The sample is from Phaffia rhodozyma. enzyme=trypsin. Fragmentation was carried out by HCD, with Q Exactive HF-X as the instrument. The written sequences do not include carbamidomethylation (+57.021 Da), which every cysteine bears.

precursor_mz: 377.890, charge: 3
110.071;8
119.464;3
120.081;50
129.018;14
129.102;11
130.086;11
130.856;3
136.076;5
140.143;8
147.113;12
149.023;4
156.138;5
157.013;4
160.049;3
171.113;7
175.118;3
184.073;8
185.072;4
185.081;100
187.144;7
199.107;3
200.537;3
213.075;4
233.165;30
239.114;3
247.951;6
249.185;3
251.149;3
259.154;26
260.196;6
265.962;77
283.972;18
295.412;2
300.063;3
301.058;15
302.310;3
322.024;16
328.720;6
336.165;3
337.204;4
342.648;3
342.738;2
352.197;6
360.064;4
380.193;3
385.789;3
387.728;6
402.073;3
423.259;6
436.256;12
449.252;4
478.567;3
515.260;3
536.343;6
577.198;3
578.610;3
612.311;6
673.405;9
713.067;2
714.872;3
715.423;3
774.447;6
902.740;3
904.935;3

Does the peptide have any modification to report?
Modifications to report: none.

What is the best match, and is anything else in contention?
LFPTHLYLK - firm, 99%

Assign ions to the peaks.
imm H at 110.07, imm F at 120.08, y(1)-18 at 129.10, y(1)-17 at 130.09, imm Y at 136.08, y(1) at 147.11, a(2) at 233.17, y(2) at 260.20, internal PTH at 336.17, y(5)^2 at 337.20, internal THL at 352.20, y(6)^2 at 387.73, y(3) at 423.26, y(7)^2 at 436.26, internal PTHL at 449.25, internal THLY at 515.26, y(4) at 536.34, internal PTHLY at 612.31, y(5) at 673.41, y(6) at 774.45

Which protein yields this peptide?
Large ribosomal subunit protein mL46 (A0A0F7SV87), residues 63 to 71.

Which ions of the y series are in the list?
y1, y2, y3, y4, y5, y6 and y7.